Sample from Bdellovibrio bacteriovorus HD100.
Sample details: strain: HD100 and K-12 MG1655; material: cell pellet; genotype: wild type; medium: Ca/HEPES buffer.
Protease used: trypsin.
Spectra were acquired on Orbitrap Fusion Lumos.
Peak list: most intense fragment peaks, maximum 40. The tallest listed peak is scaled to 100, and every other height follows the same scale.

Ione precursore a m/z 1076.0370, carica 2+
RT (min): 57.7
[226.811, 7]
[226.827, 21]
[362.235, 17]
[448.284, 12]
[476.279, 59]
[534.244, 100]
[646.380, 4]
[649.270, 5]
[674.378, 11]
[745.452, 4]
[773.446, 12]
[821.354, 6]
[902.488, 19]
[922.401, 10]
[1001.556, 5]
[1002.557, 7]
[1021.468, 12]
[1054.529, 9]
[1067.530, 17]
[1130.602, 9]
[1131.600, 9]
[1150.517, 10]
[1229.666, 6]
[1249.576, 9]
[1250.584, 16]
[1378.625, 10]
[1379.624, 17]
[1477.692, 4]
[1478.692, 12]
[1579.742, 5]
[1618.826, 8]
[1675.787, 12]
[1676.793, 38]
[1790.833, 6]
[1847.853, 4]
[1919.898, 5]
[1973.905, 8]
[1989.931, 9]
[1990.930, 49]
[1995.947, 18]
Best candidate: (+304.21)-GNPTVEVEVTTADGNMGR
Probability correct: 99%
Mods: a TMTpro tag on the N-terminus
Elemental formula: C82[13C]7H148N24[15N]2O33S
Calculated mass: 2150.0598 Da
Error: -0.2 ppm
Backbone bonds with an ion: 11 of 17
Protein match: Enolase (eno, Q6MPQ2)
Organism: Bdellovibrio bacteriovorus
Observed mass: 2150.059 Da
Residues whose order the peaks leave open: P3-T4, T11-A12, G14-R18
Interpreted peaks: 362.24 (b1), 448.28 (a2), 476.28 (b2), 534.24 (y5), 646.38 (a4), 649.27 (y6), 674.38 (b4), 745.45 (a5), 773.45 (b5), 821.35 (y8), 902.49 (b6), 922.40 (y9), 1001.56 (b7), 1002.56 (b7 13C), 1021.47 (y10), 1067.53 (p-NH3++), 1130.60 (b8), 1131.60 (b8 13C), 1150.52 (y11), 1229.67 (b9), 1249.58 (y12), 1378.63 (y13), 1477.69 (y14), 1675.79 (y16)